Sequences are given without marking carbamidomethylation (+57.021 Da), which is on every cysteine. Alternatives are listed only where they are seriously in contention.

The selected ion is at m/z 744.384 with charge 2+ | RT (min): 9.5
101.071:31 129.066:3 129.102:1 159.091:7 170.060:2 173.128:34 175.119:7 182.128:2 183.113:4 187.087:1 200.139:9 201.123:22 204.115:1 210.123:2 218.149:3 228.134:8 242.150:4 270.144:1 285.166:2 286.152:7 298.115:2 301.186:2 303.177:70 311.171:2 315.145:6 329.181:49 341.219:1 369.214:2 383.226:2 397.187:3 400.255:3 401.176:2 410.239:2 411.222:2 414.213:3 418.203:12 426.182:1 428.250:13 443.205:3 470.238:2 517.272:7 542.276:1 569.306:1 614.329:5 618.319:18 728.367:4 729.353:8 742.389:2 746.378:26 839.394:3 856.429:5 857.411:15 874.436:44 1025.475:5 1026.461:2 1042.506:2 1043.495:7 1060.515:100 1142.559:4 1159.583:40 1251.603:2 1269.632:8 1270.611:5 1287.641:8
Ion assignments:
- 175.119: y1
- 303.177: y2
- 418.203: y3
- 517.272: y4
- 618.319: y5
- 746.378: y6
- 874.436: y7
- 1060.515: y8
- 1159.583: y9
- 1287.641: y10
- 201.123: b2
- 329.181: b3
- 428.250: b4
- 614.329: b5
- 742.389: b6
- 285.166: y2-H2O
- 286.152: y2-NH3
- 401.176: y3-NH3
- 728.367: y6-H2O
- 729.353: y6-NH3
- 856.429: y7-H2O
- 857.411: y7-NH3
- 1042.506: y8-H2O
- 1043.495: y8-NH3
- 1142.559: y9-NH3
- 1269.632: y10-H2O
- 1270.611: y10-NH3
- 183.113: b2-H2O
- 311.171: b3-H2O
- 410.239: b4-H2O
- 411.222: b4-NH3
- 173.128: a2
- 301.186: a3
- 400.255: a4
- 200.139: int(QV-CO)
- 228.134: int(QV)
- 242.150: int(LQ)
- 315.145: int(WQ)
- 341.219: int(LQV)
- 414.213: int(QVW)
- 443.205: int(WQQ)
- 101.071: immonium Q
- 159.091: immonium W
Top hit: SLQVWQQTVDQR, probability 99%
Calculated mass: 1486.7528 Da; Matched intensity: 93%; Measured neutral mass: 1486.753 Da

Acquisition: Digestion protease: trypsin. The instrument in this experiment was Orbitrap Fusion Lumos.